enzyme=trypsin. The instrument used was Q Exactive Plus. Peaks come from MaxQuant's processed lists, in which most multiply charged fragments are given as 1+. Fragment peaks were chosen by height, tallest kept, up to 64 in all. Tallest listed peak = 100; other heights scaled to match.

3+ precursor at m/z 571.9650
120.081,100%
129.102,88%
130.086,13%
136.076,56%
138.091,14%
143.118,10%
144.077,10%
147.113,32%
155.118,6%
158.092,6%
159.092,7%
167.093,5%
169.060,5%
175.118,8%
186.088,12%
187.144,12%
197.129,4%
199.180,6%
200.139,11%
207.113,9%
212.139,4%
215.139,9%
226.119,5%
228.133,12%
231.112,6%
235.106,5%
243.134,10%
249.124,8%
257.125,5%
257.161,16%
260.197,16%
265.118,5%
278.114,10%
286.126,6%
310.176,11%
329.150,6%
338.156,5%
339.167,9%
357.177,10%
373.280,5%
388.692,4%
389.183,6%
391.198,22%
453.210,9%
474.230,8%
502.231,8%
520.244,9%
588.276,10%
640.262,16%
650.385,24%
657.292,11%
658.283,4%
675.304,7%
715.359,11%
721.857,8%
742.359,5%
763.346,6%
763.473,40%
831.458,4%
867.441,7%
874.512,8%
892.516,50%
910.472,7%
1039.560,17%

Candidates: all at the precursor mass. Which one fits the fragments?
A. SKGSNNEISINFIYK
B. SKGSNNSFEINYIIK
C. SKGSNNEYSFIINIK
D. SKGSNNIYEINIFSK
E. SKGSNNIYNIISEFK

Answer: B

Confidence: 0.99
Interpreted peaks: 147.113 is y_1; 260.197 is y_2; 373.280 is y_3; 187.144 is y_3^2; 650.385 is y_5; 763.473 is y_6; 892.516 is y_7; 474.230 is b_5; 588.276 is b_6; 675.304 is b_7; 338.156 is b_7^2; 129.102 is y_1-H2O; 130.086 is y_1-NH3; 286.126 is b_6-NH3^2; 657.292 is b_7-H2O; 658.283 is b_7-NH3; 329.150 is b_7-H2O^2; 200.139 is int(IN-CO); 207.113 is int(SF-CO); 215.139 is int(EI-CO); 228.133 is int(IN); 235.106 is int(SF); 243.134 is int(EI); 278.114 is int(NY); 339.167 is int(EIN-H2O); 357.177 is int(EIN); 391.198 is int(INY); 520.244 is int(EINY); 120.081 is immonium F; 136.076 is immonium Y